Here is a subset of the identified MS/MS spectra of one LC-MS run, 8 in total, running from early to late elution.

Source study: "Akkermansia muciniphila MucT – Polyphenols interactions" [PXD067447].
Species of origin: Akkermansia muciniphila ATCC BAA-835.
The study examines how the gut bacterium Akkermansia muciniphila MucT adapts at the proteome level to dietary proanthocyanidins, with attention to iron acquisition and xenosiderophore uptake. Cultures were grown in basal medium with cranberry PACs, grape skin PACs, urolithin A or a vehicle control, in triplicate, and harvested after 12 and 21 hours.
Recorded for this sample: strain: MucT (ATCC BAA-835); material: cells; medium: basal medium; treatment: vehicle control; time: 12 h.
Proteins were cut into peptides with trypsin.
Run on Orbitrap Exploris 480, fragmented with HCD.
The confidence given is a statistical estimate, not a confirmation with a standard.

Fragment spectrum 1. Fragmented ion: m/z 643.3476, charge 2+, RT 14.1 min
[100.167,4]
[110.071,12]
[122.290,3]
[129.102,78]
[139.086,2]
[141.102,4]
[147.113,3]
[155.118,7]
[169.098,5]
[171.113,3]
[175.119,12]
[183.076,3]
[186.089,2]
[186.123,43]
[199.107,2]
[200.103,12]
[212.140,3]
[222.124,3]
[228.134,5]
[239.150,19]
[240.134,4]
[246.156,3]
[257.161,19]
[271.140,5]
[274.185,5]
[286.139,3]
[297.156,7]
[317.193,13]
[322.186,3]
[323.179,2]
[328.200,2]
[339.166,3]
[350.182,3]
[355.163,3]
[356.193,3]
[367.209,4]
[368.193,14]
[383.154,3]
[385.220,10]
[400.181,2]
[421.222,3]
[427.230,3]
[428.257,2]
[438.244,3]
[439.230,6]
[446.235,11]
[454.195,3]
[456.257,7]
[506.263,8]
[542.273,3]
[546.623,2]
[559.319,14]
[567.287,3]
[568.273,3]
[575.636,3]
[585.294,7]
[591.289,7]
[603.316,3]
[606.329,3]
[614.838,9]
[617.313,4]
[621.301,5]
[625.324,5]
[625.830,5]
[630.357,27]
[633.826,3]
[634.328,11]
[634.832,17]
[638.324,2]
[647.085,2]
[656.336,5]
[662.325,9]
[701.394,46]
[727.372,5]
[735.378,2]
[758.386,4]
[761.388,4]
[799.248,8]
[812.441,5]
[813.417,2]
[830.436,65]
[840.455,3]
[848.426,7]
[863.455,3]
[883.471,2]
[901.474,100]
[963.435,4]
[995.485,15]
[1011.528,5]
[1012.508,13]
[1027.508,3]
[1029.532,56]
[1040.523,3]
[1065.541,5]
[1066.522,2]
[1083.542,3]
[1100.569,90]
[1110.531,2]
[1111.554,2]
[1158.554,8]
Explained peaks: 175.119 -> y1 +R; 246.156 -> y2 +A; 317.193 -> y3 +A; 446.235 -> y4 +E; 559.319 -> y5 +L; 630.357 -> y6 +A; 701.394 -> y7 +A; 830.436 -> y8 +E; 901.474 -> y9 +A; 1029.532 -> y10 +Q; 1100.569 -> y11 +A; 614.838 -> y12^2 +K; 186.123 -> b2 +GK; 257.161 -> b3 +A; 385.220 -> b4 +Q; 456.257 -> b5 +A; 585.294 -> b6 +E; 656.336 -> b7 +A; 727.372 -> b8 +A; 840.455 -> b9 +L; 813.417 -> y8-17; 883.471 -> y9-18; 1011.528 -> y10-18; 1012.508 -> y10-17; 506.263 -> y10-18^2; 1083.542 -> y11-17; 542.273 -> y11-17^2; 169.098 -> b2-17; 239.150 -> b3-18; 240.134 -> b3-17; 367.209 -> b4-18; 368.193 -> b4-17; 438.244 -> b5-18; 439.230 -> b5-17; 567.287 -> b6-18; 568.273 -> b6-17; 638.324 -> b7-18; 634.832 -> prec-17^2; 200.103 -> int. AQ; 271.140 -> int. AQA; 328.200 -> int. KAQ; 400.181 -> int. AQAE
Ranking:
#1 GKAQAEAALEAAR, probability 99%
Mods: none
Mass error: +1.6 ppm
Backbone bonds with an ion: 12 of 12
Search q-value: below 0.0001
Protein: Band 7 protein (Amuc_1175, B2URB5)
Protein positions: 280-292
Order not shown by the fragments: none
Likely co-fragmented peptide: KYFSVASGGGTGR (2+), giving 591.289 -> y7; 662.325 -> y8; 761.388 -> y9; 848.426 -> y10; 995.485 -> y11; 1158.554 -> y12

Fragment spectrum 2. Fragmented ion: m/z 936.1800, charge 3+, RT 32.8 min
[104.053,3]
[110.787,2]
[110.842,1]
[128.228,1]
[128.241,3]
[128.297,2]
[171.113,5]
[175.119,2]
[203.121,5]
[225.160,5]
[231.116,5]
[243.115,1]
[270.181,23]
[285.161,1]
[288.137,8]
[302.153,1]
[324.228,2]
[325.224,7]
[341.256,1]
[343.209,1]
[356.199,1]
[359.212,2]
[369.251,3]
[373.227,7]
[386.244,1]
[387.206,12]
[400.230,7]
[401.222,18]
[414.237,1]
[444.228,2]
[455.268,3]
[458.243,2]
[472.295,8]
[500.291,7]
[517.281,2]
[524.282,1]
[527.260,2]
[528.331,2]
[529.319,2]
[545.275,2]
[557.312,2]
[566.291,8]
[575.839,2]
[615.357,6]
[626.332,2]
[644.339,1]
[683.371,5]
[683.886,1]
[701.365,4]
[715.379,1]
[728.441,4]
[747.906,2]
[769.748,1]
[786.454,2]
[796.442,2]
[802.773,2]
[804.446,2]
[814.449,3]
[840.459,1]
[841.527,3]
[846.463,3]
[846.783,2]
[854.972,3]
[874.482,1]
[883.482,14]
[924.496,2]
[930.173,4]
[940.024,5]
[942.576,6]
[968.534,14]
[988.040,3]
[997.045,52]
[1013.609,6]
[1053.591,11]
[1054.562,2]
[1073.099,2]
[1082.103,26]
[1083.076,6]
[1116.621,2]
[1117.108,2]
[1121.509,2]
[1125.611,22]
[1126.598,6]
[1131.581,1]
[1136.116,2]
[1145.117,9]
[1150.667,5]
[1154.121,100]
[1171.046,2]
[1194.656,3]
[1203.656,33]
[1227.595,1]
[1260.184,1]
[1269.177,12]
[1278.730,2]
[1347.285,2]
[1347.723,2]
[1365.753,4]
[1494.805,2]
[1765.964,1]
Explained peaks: 175.119 -> y1 +R; 343.209 -> y3 +PA; 400.230 -> y4 +G; 615.357 -> y6 +SK; 728.441 -> y7 +L; 841.527 -> y8 +L; 942.576 -> y9 +T; 1013.609 -> y10 +A; 1150.667 -> y11 +H; 575.839 -> y11^2; 1278.730 -> y12 +Q; 1365.753 -> y13 +S; 1494.805 -> y14 +E; 747.906 -> y14^2; 804.446 -> y15^2 +L; 854.972 -> y16^2 +T; 1765.964 -> y17 +G; 883.482 -> y17^2; 940.024 -> y18^2 +L; 968.534 -> y19^2 +G; 997.045 -> y20^2 +G; 1053.591 -> y21^2 +I; 1082.103 -> y22^2 +G; 1125.611 -> y23^2 +S; 1154.121 -> y24^2 +G; 1203.656 -> y25^2 +V; 1269.177 -> y26^2 +M; 171.113 -> b2 +IG; 270.181 -> b3 +V; 401.222 -> b4 +M; 500.291 -> b5 +V; 557.312 -> b6 +G; 644.339 -> b7 +S; 701.365 -> b8 +G; 814.449 -> b9 +I; 846.463 -> y16-17^2; 874.482 -> y17-18^2; 988.040 -> y20-18^2; 1073.099 -> y22-18^2; 1117.108 -> y23-17^2; 1145.117 -> y24-18^2; 1194.656 -> y25-18^2; 1260.184 -> y26-18^2; 626.332 -> b7-18; 796.442 -> b9-18; 373.227 -> a4; 472.295 -> a5; 529.319 -> a6; 786.454 -> a9; 930.173 -> prec-18^3; 203.121 -> int. VM-28; 231.116 -> int. VM; 288.137 -> int. GVM; 387.206 -> int. GVMV; 104.053 -> immonium M
Ranking:
#1 IGVMVGSGIGGLGTLESQHATLLSKGPAR, probability 99%
Mods: none
Mass error: +0.4 ppm
Backbone bonds with an ion: 25 of 28
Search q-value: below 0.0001
Protein: 3-oxoacyl-[acyl-carrier-protein] synthase 2 (Amuc_1327, B2UKM8)
Protein positions: 102-130
Order not shown by the fragments: I1-G2, S24-K25, P27-A28

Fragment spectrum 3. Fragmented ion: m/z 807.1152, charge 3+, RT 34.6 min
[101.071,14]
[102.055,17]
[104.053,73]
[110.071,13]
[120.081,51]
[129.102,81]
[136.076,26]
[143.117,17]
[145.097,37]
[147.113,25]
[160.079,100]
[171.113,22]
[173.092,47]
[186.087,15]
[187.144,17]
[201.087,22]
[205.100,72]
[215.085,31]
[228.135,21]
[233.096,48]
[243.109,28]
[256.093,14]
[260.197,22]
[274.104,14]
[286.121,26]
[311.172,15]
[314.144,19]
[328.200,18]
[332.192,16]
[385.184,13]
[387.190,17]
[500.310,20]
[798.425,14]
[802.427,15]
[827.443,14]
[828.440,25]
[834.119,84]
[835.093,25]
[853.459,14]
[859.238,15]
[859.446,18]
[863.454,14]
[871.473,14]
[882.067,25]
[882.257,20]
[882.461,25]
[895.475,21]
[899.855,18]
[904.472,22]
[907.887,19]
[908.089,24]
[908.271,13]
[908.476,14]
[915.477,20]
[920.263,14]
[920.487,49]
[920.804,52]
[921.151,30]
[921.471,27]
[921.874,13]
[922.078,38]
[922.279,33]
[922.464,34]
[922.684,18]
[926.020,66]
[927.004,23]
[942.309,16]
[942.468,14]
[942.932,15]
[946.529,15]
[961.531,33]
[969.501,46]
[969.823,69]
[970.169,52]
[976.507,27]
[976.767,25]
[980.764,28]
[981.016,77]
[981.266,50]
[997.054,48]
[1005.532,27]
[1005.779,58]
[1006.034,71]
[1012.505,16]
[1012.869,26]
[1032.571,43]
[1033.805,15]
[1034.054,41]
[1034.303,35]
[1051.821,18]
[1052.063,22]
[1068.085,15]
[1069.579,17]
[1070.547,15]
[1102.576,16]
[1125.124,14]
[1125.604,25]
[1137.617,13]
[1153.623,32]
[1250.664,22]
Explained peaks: 147.113 -> y1 +K; 260.197 -> y2 +I; 1137.617 -> y9; 926.020 -> y15^2; 961.531 -> y16^2 +A; 997.054 -> y17^2 +A; 1032.571 -> y18^2 +A; 1068.085 -> y19^2 +A; 1153.623 -> y22^2 +GGG; 171.113 -> b2 +LG; 228.135 -> b3 +G; 129.102 -> y1-18; 143.117 -> a2; 102.055 -> immonium E; 120.081 -> immonium F
Ranking:
#1 LGGGAAAAPIVKEFFETEKKDIK, probability 90%
Mods: none
Mass error: +3.3 ppm
Backbone bonds with an ion: 11 of 22
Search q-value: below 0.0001
Protein: Peptidoglycan glycosyltransferase (Amuc_0514, B2UNY2)
Protein positions: 654-676
Order not shown by the fragments: P9-F14, F15-D21

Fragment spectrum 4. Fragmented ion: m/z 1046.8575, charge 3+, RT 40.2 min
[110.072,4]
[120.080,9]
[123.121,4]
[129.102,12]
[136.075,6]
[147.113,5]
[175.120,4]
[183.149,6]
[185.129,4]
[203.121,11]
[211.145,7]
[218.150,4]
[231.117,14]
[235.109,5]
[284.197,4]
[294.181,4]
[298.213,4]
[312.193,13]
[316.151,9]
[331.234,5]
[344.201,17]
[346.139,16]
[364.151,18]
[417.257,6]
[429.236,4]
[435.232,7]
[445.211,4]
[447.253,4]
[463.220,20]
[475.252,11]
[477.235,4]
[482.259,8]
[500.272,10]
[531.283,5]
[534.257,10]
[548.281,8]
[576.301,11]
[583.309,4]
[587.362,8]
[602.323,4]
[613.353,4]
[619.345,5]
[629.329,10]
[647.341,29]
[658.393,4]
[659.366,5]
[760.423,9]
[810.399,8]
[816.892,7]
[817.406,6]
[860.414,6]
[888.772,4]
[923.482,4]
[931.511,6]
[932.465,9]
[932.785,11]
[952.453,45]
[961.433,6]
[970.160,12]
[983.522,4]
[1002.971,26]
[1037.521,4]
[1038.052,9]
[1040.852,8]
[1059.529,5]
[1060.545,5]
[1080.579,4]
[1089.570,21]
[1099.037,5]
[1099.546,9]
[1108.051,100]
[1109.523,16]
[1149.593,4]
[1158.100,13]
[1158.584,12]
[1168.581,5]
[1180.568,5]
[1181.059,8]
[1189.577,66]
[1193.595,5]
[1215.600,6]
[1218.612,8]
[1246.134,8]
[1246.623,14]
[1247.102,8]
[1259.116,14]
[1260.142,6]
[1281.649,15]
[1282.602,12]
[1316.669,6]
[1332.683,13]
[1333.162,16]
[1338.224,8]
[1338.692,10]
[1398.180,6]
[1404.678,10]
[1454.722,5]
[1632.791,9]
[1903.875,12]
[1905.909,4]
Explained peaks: 147.113 -> y1 +K; 218.150 -> y2 +A; 331.234 -> y3 +I; 1316.669 -> y11; 983.522 -> y16^2; 1089.570 -> y18^2 +PD; 1158.100 -> y19^2 +H; 1215.600 -> y20^2 +D; 1259.116 -> y21^2 +S; 1398.180 -> y23^2 +MF; 1454.722 -> y24^2 +L; 231.117 -> b2 +MV; 344.201 -> b3 +L; 961.433 -> b8; 1218.612 -> b20^2; 1282.602 -> b21^2 +Q; 1404.678 -> b23^2 +ED; 129.102 -> y1-18; 429.236 -> y4-17; 1080.579 -> y18-18^2; 1149.593 -> y19-17^2; 203.121 -> a2; 1040.852 -> prec-18^3; 110.072 -> immonium H; 120.080 -> immonium F
Ranking:
#1 MVLMFSDHPDIFEFINTKNRQEDIAK, probability 99%
Mods: none
Mass error: +6.1 ppm
Backbone bonds with an ion: 13 of 25
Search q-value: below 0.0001
Protein: Vitamin B12-dependent ribonucleotide reductase (Amuc_1970, B2UNR7)
Protein positions: 286-311
Order not shown by the fragments: M1-V2, M4-F5, P9-D10, I11-I15, N16-R20, E22-D23
Likely co-fragmented peptide: FSEVIAIYPITPSSPMGESAESWAAVNRK (3+), giving 235.109 -> b2; 364.151 -> b3; 417.257 -> y3; 463.220 -> b4; 576.301 -> b5; 587.362 -> y5; 647.341 -> b6; 760.423 -> b7; 931.511 -> y8; 1632.791 -> y15

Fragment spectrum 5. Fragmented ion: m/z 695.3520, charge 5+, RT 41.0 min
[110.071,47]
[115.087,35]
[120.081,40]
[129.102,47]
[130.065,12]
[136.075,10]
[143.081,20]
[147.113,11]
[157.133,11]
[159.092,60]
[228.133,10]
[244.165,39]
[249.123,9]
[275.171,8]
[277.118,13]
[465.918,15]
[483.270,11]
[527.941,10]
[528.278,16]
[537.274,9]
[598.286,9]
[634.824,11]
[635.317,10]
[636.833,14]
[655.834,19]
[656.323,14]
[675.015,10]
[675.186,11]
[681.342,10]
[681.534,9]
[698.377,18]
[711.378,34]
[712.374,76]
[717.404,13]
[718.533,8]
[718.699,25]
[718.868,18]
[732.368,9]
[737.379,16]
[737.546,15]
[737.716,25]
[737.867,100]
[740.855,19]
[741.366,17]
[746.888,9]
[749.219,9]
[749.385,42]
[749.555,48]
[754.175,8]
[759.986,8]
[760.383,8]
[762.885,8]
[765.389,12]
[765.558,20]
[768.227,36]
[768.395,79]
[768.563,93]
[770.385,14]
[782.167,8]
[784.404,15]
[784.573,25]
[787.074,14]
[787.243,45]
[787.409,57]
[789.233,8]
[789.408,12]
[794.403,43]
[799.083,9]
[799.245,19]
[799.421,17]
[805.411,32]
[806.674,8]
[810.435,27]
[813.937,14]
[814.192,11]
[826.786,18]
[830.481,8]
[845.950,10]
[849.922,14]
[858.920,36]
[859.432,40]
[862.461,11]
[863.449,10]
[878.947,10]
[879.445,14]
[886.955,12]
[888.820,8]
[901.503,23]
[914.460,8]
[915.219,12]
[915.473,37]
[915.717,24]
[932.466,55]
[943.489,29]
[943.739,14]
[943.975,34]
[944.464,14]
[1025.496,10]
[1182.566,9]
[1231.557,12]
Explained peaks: 147.113 -> y1 +K; 244.165 -> y2 +P; 636.833 -> y11^2; 737.867 -> y13^2 +SD; 794.403 -> y14^2 +L; 858.920 -> y15^2 +E; 932.466 -> y16^2 +F; 1025.496 -> y17^2 +W; 1182.566 -> y20^2 +SNI; 787.409 -> b7; 655.834 -> b12^2; 712.374 -> b13^2 +I; 805.411 -> b14^2 +W; 537.274 -> b14^3; 878.947 -> b15^2 +F; 129.102 -> y1-18; 849.922 -> y15-18^2; 770.385 -> b7-17; 110.071 -> immonium H; 120.081 -> immonium F; 159.092 -> immonium W; 879.445 -> b15^2 M+1
Ranking:
#1 KIADMVEKHGSNIWFELSDEDLCERLGLPK, probability 90%
Mods: none
Mass error: +2.0 ppm
Backbone bonds with an ion: 11 of 29
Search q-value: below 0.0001
Protein: Isoleucine--tRNA ligase (ileS, B2UM84)
Protein positions: 488-517
Order not shown by the fragments: K1-E7, K8-G10, S11-N12, S18-D19, E20-L28

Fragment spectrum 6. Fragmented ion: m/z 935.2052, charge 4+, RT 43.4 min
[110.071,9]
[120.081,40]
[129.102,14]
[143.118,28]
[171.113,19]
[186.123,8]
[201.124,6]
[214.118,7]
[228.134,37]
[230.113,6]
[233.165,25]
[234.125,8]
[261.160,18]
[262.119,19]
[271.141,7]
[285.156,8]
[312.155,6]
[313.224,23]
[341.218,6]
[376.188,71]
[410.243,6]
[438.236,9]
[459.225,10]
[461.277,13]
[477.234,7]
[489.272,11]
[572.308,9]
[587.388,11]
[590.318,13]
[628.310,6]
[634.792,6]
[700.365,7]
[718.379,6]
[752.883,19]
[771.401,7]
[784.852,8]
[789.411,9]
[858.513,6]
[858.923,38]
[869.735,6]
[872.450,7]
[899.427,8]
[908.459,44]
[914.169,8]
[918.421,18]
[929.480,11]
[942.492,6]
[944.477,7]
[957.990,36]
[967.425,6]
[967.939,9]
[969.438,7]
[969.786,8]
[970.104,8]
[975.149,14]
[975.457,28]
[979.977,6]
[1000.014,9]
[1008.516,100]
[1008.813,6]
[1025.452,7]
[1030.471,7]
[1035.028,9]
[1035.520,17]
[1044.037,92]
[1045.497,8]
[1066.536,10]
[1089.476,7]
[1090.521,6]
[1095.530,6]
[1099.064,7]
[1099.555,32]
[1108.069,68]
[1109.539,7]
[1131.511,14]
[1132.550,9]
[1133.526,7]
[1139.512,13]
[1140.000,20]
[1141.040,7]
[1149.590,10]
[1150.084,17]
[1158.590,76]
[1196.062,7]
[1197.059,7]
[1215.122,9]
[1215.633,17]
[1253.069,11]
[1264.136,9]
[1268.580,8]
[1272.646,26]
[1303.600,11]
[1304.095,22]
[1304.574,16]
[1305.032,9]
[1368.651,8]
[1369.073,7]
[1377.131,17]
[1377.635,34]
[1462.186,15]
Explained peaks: 899.427 -> y7; 1030.471 -> y8 +M; 1131.511 -> y9 +T; 1268.580 -> y10 +H; 634.792 -> y10^2; 784.852 -> y12^2 +YH; 967.425 -> y15^2 +HLD; 1139.512 -> y18^2 +TQD; 1196.062 -> y19^2 +L; 1253.069 -> y20^2 +N; 1303.600 -> y21^2 +T; 1377.131 -> y22^2 +F; 918.421 -> y22^3; 1462.186 -> y24^2 +GI; 171.113 -> b2 +VA; 228.134 -> b3 +G; 341.218 -> b4 +I; 872.450 -> b9; 129.102 -> y1-18; 201.124 -> y2-17; 438.236 -> b5-17; 1215.633 -> b12-18; 1158.590 -> b21-17^2; 143.118 -> a2; 313.224 -> a4; 271.141 -> int. NVG; 285.156 -> int. GIN; 110.071 -> immonium H; 120.081 -> immonium F; 1304.095 -> y21^2 M+1; 1377.635 -> y22^2 M+1
Ranking:
#1 VAGINFNVGIFTNLTQDHLDYHHTMENYFQAK, probability 99%
Mods: none
Mass error: +4.9 ppm
Backbone bonds with an ion: 16 of 31
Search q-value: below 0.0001
Protein: UDP-N-acetylmuramoyl-L-alanyl-D-glutamate--2,6-diaminopimelate ligase (murE, B2UPL3)
Protein positions: 191-222
Order not shown by the fragments: V1-A2, N5-V8, T15-D17, H18-D20, Y21-H22, E26-K32

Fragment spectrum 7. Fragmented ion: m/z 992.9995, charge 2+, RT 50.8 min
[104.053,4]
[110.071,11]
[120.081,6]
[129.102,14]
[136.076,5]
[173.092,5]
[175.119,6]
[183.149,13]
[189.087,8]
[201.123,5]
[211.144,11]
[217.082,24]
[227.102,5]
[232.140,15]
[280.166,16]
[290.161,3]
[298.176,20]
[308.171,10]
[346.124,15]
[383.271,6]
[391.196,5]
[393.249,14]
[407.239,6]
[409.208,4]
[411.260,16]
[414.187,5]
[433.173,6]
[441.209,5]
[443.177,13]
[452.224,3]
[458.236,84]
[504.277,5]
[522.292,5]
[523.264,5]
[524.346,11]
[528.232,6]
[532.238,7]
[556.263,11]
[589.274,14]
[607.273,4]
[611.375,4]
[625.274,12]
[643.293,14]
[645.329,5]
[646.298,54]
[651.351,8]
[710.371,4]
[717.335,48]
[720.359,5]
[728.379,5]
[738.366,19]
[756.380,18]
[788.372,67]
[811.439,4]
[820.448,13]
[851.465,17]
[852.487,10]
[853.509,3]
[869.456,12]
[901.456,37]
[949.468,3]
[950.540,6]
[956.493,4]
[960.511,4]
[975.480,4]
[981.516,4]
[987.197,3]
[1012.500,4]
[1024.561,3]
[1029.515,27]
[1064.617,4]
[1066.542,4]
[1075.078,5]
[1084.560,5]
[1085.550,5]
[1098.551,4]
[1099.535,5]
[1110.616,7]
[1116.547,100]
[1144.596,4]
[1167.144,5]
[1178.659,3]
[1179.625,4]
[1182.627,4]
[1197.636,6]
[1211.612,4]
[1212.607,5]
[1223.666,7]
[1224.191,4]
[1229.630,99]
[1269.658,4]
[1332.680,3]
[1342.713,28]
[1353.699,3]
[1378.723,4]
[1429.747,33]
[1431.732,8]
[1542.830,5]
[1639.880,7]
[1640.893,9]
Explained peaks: 175.119 -> y1 +R; 232.140 -> y2 +G; 458.236 -> y4 +PE; 589.274 -> y5 +M; 646.298 -> y6 +G; 717.335 -> y7 +A; 788.372 -> y8 +A; 901.456 -> y9 +I; 1029.515 -> y10 +Q; 1116.547 -> y11 +S; 1229.630 -> y12 +I; 1342.713 -> y13 +I; 1429.747 -> y14 +S; 1542.830 -> y15 +L; 1639.880 -> y16 +P; 820.448 -> y16^2; 217.082 -> b2 +SE; 346.124 -> b3 +E; 443.177 -> b4 +P; 556.263 -> b5 +L; 643.293 -> b6 +S; 756.380 -> b7 +I; 869.456 -> b8 +I; 956.493 -> b9 +S; 1084.560 -> b10 +Q; 1197.636 -> b11 +I; 441.209 -> y4-17; 1211.612 -> y12-18; 1212.607 -> y12-17; 811.439 -> y16-18^2; 738.366 -> b7-18; 1066.542 -> b10-18; 1179.625 -> b11-18; 1378.723 -> b14-18; 189.087 -> a2; 728.379 -> a7; 183.149 -> int. PL-28; 201.123 -> int. LS; 211.144 -> int. PL; 227.102 -> int. EP; 280.166 -> int. PLS-18; 298.176 -> int. PLS; 411.260 -> int. PLSI; 524.346 -> int. PLSII; 611.375 -> int. PLSIIS; 104.053 -> immonium M; 1640.893 -> y16 M+1
Ranking:
#1 SEEPLSIISQIAAGMPEGR, probability 90%
Mods: none
Mass error: -4.6 ppm
Backbone bonds with an ion: 16 of 18
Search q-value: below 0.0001
Protein: UDP-N-acetylmuramoyl-L-alanyl-D-glutamate--2,6-diaminopimelate ligase (murE, B2UPL3)
Protein positions: 418-436
Order not shown by the fragments: S1-E2, P16-E17

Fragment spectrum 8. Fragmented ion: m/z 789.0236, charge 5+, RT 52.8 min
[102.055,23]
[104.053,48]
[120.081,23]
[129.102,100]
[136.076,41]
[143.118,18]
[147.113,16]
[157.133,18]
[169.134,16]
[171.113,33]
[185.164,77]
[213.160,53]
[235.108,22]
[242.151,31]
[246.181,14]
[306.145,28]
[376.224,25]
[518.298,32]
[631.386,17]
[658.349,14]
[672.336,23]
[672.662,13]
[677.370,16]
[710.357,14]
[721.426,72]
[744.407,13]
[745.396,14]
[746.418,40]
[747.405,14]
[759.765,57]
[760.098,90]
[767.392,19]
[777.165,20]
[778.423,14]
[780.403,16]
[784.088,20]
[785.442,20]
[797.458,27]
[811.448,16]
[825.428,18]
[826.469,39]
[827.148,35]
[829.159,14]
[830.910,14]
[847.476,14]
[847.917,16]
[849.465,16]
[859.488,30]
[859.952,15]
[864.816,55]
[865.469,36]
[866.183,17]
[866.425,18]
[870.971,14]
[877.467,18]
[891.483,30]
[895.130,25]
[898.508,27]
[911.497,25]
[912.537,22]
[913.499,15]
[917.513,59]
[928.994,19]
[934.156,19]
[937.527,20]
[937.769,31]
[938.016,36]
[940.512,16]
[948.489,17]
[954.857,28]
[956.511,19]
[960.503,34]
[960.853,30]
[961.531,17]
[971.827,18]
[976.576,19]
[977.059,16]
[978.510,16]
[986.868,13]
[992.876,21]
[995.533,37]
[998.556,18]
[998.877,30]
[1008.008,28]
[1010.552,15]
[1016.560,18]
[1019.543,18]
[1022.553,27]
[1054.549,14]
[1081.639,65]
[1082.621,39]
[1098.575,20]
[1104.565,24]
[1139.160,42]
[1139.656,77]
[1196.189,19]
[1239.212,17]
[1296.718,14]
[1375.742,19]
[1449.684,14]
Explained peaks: 147.113 -> y1 +K; 246.181 -> y2 +V; 976.576 -> y17^2; 1081.639 -> y19^2 +PL; 721.426 -> y19^3; 1139.160 -> y20^2 +D; 759.765 -> y20^3; 797.458 -> y21^3 +I; 1239.212 -> y22^2 +S; 826.469 -> y22^3; 1296.718 -> y23^2 +D; 864.816 -> y23^3; 898.508 -> y24^3 +T; 1375.742 -> y25^2 +G; 917.513 -> y25^3; 960.503 -> y26^3 +E; 213.160 -> b2 +IV; 376.224 -> b3 +Y; 518.298 -> b5 +AA; 631.386 -> b6 +I; 746.418 -> b7 +D; 948.489 -> b9 +MA; 1104.565 -> b31^3; 129.102 -> y1-18; 185.164 -> a2; 306.145 -> int. YAA; 102.055 -> immonium E; 104.053 -> immonium M; 136.076 -> immonium Y; 760.098 -> y20^3 M+1; 1139.656 -> y20^2 M+1
Ranking:
#1 IVYAAIDMANEGTDSIDPLEVITRAIENAKPRVEVK, probability 99%
Mods: none
Mass error: +5.1 ppm
Backbone bonds with an ion: 18 of 35
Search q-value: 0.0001
Protein: Small ribosomal subunit protein uS7 (rpsG, B2UMU3)
Protein positions: 42-77
Order not shown by the fragments: I1-V2, M8-A9, P18-L19, E20-P31, R32-E34